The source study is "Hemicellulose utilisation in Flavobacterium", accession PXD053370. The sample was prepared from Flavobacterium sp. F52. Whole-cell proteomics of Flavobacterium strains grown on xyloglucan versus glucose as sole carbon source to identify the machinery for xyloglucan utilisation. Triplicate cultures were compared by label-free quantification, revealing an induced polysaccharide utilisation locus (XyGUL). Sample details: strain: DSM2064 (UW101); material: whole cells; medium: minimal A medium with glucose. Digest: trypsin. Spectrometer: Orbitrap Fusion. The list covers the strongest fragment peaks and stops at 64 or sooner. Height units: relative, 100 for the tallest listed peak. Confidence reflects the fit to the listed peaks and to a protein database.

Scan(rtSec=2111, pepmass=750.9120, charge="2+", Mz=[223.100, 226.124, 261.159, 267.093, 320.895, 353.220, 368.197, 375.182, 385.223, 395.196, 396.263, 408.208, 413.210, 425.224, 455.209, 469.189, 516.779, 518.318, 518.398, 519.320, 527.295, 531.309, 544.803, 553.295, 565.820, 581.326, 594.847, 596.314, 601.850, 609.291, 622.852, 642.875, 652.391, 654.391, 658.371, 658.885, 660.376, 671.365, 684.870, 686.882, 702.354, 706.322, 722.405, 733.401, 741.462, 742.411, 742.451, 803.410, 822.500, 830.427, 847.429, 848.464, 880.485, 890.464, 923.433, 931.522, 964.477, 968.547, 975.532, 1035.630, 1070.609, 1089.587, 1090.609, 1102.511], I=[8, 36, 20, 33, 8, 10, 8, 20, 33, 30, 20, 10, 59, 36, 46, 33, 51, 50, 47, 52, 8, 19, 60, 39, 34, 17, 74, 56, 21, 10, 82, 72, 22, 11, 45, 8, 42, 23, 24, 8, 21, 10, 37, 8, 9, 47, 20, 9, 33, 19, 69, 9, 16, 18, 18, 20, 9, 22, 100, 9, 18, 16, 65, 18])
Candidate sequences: {"GAGAGVLKDVDLMVR": "99%"}
Molecular formula: C64H113N19O20S; Share of listed intensity explained: 32%; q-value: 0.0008; Order not fixed by the main ion series: G5-V6, D9-D11, L12-R15
Marked peaks:
mz,ion
518.318,y4
847.429,y7 +DVD
975.532,y8 +K
544.803,y9^2 +L
622.852,y11^2 +GV
658.371,y12^2 +A
686.882,y13^2 +G
722.405,y14^2 +A
413.210,b6
654.391,b8 +LK
1070.609,y9-18
395.196,b6-18
742.411,precursor-17^2